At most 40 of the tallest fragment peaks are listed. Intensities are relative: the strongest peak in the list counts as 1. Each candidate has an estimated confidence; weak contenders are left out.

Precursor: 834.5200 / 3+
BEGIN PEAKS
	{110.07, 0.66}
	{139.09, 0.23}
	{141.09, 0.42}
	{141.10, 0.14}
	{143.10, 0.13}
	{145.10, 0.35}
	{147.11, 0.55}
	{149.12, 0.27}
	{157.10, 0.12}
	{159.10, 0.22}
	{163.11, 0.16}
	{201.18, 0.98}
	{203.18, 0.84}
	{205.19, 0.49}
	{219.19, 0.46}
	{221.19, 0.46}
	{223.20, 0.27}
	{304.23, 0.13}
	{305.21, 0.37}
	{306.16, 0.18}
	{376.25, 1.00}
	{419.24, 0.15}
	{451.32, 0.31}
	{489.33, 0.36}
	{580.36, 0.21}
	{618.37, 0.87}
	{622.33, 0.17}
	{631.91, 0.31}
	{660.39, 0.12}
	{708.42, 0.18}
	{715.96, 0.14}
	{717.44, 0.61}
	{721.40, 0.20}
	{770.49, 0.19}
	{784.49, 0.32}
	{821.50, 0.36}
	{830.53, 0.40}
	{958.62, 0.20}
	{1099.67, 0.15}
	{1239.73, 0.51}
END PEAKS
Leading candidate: [+304.2054]-ALEVIK[+304.2054]PAHILQEK[+304.2054]
Match probability: 99%
PTMs: an iTRAQ 8-plex tag on the N-terminus, an iTRAQ 8-plex tag on K6 and an iTRAQ 8-plex tag on K14
Chemical formula: C94[13C]21H197N28[15N]3O29
Mass error: -5.1 ppm
Explained intensity: 45%
Backbone bonds with an ion: 12 of 13
Organism: Capra hircus
Neutral mass: 2500.538 Da
Stretches of unproven order: P7-A8
Ions assigned: 451.32 y1, 580.36 y2, 708.42 y3, 821.50 y4, 1239.73 y8, 376.25 b1, 489.33 b2, 618.37 b3, 717.44 b4, 830.53 b5, 631.91 b6^2, 715.96 b8^2, 784.49 b9^2, 306.16 internal-PAH, 110.07 immonium H

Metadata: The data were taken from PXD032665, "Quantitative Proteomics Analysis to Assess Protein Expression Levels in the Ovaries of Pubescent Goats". organism=Capra hircus. Sample details: strain: Anhui white goat; material: ovary; itraq mix: prepubertal and pubertal ovaries. enzyme=trypsin. The instrument was Q Exactive HF.